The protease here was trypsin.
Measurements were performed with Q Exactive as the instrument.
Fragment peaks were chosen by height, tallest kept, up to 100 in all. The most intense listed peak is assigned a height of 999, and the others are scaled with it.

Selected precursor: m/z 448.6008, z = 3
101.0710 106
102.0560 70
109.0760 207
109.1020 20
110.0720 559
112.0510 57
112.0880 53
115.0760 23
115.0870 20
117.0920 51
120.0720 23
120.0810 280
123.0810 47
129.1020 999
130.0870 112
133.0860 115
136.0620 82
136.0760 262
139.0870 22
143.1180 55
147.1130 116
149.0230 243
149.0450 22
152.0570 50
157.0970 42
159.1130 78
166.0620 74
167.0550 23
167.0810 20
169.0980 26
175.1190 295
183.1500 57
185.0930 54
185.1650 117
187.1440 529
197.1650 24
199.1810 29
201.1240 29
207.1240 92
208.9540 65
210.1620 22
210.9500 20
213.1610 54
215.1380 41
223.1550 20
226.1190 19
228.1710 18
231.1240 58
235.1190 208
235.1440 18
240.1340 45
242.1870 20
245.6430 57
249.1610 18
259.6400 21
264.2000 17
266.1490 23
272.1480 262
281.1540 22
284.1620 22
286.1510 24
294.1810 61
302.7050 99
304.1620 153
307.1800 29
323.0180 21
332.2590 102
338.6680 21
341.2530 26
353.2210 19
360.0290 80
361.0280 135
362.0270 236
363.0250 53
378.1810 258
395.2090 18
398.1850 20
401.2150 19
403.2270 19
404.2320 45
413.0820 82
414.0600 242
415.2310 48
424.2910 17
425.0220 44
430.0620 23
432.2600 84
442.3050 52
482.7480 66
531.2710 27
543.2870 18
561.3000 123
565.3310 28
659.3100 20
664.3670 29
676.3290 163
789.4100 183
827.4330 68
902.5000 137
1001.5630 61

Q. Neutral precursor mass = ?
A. Mass (neutral) 1342.781 Da, computed as (m/z − 1.00728) × 3.

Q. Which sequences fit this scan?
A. TLKVILDEKER
Confidence: 0.99

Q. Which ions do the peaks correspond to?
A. 187.1440 -> a2, 175.1190 -> y1, 272.1480 -> y4-H2O(2+), 789.4100 -> y6, 676.3290 -> y5, 304.1620 -> y2, 902.5000 -> y7, 561.3000 -> y4, 432.2600 -> y3, 102.0560 -> imm. E, 1001.5630 -> y8, 112.0880 -> imm. R-NH3, 442.3050 -> b4, 415.2310 -> y3-NH3, 215.1380 -> b2, 565.3310 -> y9(2+), 341.2530 -> internal LKV, 286.1510 -> y2-H2O, 281.1540 -> y4(2+), 338.6680 -> y5(2+), 659.3100 -> y5-NH3, 543.2870 -> y4-H2O, 395.2090 -> y6(2+), 424.2910 -> b4-H2O